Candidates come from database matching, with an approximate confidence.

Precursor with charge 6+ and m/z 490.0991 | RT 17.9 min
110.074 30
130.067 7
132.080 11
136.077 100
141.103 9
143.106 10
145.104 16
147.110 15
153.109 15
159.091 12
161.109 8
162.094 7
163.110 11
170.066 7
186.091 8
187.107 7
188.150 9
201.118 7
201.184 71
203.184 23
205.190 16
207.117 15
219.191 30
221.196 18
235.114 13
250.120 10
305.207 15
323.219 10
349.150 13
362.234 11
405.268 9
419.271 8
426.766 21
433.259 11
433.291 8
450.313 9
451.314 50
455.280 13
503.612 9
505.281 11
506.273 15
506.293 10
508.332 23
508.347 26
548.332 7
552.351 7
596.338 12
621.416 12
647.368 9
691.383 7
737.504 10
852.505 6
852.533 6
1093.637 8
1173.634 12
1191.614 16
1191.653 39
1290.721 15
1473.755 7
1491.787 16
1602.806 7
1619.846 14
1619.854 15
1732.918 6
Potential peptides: {"[iTRAQ8plex]-K[iTRAQ8plex]DHSDVSNQLYANYAIGK[iTRAQ8plex]": "99%"}
Modifications: an iTRAQ 8-plex tag on the N-terminus, an iTRAQ 8-plex tag on K1 and an iTRAQ 8-plex tag on K18
Chemical formula: C109[13C]21H207N34[15N]3O39
Precursor error: -15.6 ppm
Intensity explained: 40%
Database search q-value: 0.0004
Neutral mass: 2934.551 Da
Peak assignments: y1 (451.314), y2 (508.347), y3 (621.416), b1 (737.504), b2 (852.533), b2++ (426.766), b5 (1191.653), b5++ (596.338), b6 (1290.721), b8 (1491.787), b9 (1619.854), b10 (1732.918), b5-H2O (1173.634), b8-H2O (1473.755), b9-NH3 (1602.806), YAN internal (349.150), imm(H) (110.074), imm(Y) (136.077)

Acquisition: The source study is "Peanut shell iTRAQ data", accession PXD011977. The sample was prepared from Arachis hypogaea. Recorded for this sample: run type: fraction series; material: shell; extract: high-pH reversed-phase peptide fraction; itraq channels: mixed treatment conditions. Proteins were digested with trypsin. For these measurements the instrument was TripleTOF 5600.